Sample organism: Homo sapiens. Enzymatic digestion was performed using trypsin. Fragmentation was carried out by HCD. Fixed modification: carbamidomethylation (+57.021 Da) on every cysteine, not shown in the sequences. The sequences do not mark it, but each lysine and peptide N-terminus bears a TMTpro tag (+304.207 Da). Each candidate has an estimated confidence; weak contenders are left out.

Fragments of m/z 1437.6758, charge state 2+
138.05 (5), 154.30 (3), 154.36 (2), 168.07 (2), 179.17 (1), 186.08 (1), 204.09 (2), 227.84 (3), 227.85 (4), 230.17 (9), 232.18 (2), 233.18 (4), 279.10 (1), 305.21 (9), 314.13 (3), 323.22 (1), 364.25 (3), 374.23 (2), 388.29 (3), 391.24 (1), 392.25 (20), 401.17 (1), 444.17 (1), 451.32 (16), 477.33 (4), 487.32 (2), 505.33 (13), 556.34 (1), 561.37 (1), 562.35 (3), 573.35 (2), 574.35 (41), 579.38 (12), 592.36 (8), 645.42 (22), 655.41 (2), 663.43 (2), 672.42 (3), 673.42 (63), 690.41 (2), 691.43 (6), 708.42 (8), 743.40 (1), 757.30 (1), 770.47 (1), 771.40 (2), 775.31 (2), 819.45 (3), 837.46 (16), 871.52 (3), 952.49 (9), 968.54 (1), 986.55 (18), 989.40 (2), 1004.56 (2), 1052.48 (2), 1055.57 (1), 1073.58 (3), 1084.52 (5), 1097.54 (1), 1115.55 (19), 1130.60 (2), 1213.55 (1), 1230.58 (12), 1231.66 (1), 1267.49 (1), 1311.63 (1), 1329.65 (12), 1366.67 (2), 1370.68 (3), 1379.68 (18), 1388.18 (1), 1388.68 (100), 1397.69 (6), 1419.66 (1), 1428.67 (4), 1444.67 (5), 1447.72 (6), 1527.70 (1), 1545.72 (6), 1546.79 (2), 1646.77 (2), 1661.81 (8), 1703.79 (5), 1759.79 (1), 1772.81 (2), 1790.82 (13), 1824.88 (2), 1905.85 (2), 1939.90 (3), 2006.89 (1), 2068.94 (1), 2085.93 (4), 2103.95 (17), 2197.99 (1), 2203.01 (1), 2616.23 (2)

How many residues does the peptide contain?
Peptide length = 20 residues.

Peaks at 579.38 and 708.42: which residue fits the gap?
The step is 129.04; glutamate (E) has residue mass 129.04 and matches it.

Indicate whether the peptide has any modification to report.
Reportable modification: yes; phosphorylation on S3.

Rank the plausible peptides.
1) SLS[Phospho]VPTDSGTTDVDYDEEQK (very high)

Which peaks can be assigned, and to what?
precursor-H3PO4²⁺ at 1388.68 | b4-H3PO4 at 673.42 | b3-H3PO4 at 574.35 | b1 at 392.25 | y6 at 1115.55 | b7-H3PO4 at 986.55 | y16 at 2103.95 | y1 at 451.32 | y4 at 837.46 | b2 at 505.33 | y13 at 1790.82 | y7 at 1230.58 | y2 at 579.38 | y5 at 952.49 | cleaved tag at 305.21 | y3 at 708.42 | b14-H3PO4 at 1661.81 | b12-H3PO4 at 1447.72 | y9 at 1444.67 | b7 at 1084.52 | y12 at 1703.79 | precursor-H2O²⁺ at 1428.67 | a2 at 477.33 | y16-H2O at 2085.93 | y4-H2O at 819.45 | b16-H3PO4 at 1939.90 | y2-NH3 at 562.35 | internal-PTD at 314.13 | a1 at 364.25 | b6-H3PO4 at 871.52 | b8-H3PO4 at 1073.58 | b2-H2O at 487.32 | y16²⁺ at 1052.48 | y3-H2O at 690.41 | y11 at 1646.77 | y13-H2O at 1772.81 | b4 at 771.40 | b13-H3PO4 at 1546.79 | b15-H3PO4 at 1824.88 | y14 at 1905.85 | b9-H3PO4 at 1130.60 | b17-H3PO4 at 2068.94 | b14 at 1759.79 | a4 at 743.40 | internal-PTDS at 401.17 | b18-H3PO4 at 2197.99 | y17 at 2203.01 | y2-H2O at 561.37 | y7-NH3 at 1213.55 | y6-H2O at 1097.54 | internal-DY at 279.10 | b5-H3PO4 at 770.47 | y15 at 2006.89